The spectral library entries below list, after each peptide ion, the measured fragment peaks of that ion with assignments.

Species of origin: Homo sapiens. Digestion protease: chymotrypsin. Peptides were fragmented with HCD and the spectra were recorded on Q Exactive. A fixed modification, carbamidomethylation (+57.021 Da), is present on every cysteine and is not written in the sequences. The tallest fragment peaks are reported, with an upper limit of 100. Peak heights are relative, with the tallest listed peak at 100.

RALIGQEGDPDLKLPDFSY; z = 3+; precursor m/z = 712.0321
1265.652	16.4 <b12>
1194.583	20.6
1185.536	15.8
1167.555	5.9
1152.561	17.4 <b11>
1145.606	5.7
1112.484	8.5
1084.486	30.0
1066.483	6.1
1050.431	7.3
1018.522	6.1
1017.543	17.4
984.927	12.7
982.529	7.6 <y8>
970.920	10.0
962.443	10.6
961.935	7.5
959.458	6.1
955.454	39.4
949.385	21.4
946.504	7.8
940.485	88.9 <b9>
926.504	8.3
923.467	7.0 <b9-NH3>
911.374	17.8
901.396	7.0
897.394	9.8
869.442	7.9 <y7>
859.956	5.8 <b16++>
847.425	7.7
846.864	5.8
840.424	16.6
837.448	6.1
818.348	44.3
796.746	5.7
768.441	7.0 <b7>
753.917	10.7 <b14++>
744.910	7.2 <b14-H2O++>
741.343	8.9 <y6>
719.277	5.8
703.319	10.2
694.346	5.5
684.378	6.0
655.351	6.2
639.391	22.8 <b6>
628.261	15.8 <y5>
599.320	25.5
598.307	27.1
597.802	11.2 <y10++>
577.297	6.6
573.324	9.8
572.308	5.5
571.295	16.7
567.350	12.2 <int PDLKL>
549.342	5.9
511.337	9.5 <b5>
502.268	5.9
478.228	6.3
454.315	33.6 <b4>
447.188	7.2 <int PDFS>
437.198	12.8
429.175	6.0
426.317	7.2 <a4>
409.678	18.9
384.721	6.0 <b7++>
360.156	9.4 <int PDF>
341.229	9.3 <b3>
326.170	9.5 <int PDL>
321.161	7.7
320.162	6.8
313.153	8.2
277.116	6.3
269.113	35.9 <y2>
263.139	20.2
258.145	7.7
251.101	8.3 <y2-H2O>
243.134	5.6
235.107	9.9
229.154	58.4
226.118	5.8
223.108	8.5
213.160	6.2
213.086	24.3
211.144	10.9
201.124	8.3
187.108	7.9
186.087	8.5
185.165	6.7
185.092	8.3
183.150	8.4
182.081	60.0 <y1>
171.149	9.9
166.086	37.0
165.055	30.6
159.092	11.9
136.075	35.2 <immonium Y>
132.102	8.7
130.065	7.1
129.102	45.1
120.081	100.0 <immonium F>
Assignment confidence: confident, 99%

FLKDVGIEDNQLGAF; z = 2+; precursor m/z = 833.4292
1429.722	7.7 <b13>
1405.705	9.2 <y13>
1387.690	6.4 <y13-H2O>
1372.705	14.1 <b12>
1316.651	7.5
1259.631	35.7 <b11>
1242.605	14.3 <b11-NH3>
1241.600	11.0
1209.635	6.2
1169.570	6.3
1131.564	16.8 <b10>
1113.542	6.9
1112.552	10.1
1096.545	12.5
1095.538	12.2
1086.542	9.8
1017.516	19.8 <b9>
999.483	17.3
902.506	21.8 <b8>
871.403	9.6
815.409	8.1
776.390	6.2
773.455	39.9 <b7>
770.368	8.4
757.377	6.2
755.435	6.7 <b7-H2O>
753.334	7.7
745.453	6.3
711.302	7.0
697.348	16.2
678.354	6.2 <b12-NH3++>
672.859	8.4
664.849	9.2
664.349	6.6
660.371	20.3 <b6>
657.285	10.9
643.331	6.3
642.348	11.7
640.260	8.1
639.272	6.7
630.317	33.7 <b11++>
621.806	14.0 <b11-NH3++>
616.317	6.5
603.350	38.9 <b5>
600.263	15.5
583.237	6.7
582.247	13.9
575.360	8.3
574.798	19.3
566.288	9.6 <b10++>
565.224	6.8
557.286	5.7 <b10-H2O++>
513.303	36.7
504.280	28.2 <b4>
487.178	13.2 <int EDNQ>
486.272	6.2 <b4-H2O>
471.219	7.1 <int DNQL>
469.167	12.6
464.269	6.4
452.141	8.3
407.229	15.2 <y4>
400.218	7.3 <int KDVG>
399.260	7.6
389.257	5.7 <b3>
385.208	8.4 <int DVGI>
359.119	6.1 <int EDN>
358.133	16.5 <int DNQ>
357.214	6.4 <int LKD>
357.176	8.2
353.180	7.8
343.197	10.7 <int KDV>
341.108	11.7 <int EDN-H2O>
302.149	19.3
294.144	13.8 <y3>
272.124	7.2 <int DVG>
261.160	15.0 <b2>
253.129	13.0
244.129	7.7 <int KD>
243.132	6.9 <int IE>
243.108	17.0 <int NQ>
242.186	7.6 <int LK>
242.149	28.9 <int QL>
237.123	40.3 <y2>
233.165	34.9 <a2>
230.076	7.8 <int DN>
228.133	7.8
226.118	6.9
226.082	6.2
205.097	5.7
201.123	5.8
200.139	6.4
197.129	8.7
171.113	24.5 <int GI>
166.086	100.0 <y1>
143.117	11.1 <int GI-CO>
136.075	10.7
132.077	6.1
129.102	62.3
129.066	13.4 <int GA>
120.081	70.6 <immonium F>
Assignment confidence: confident, 99%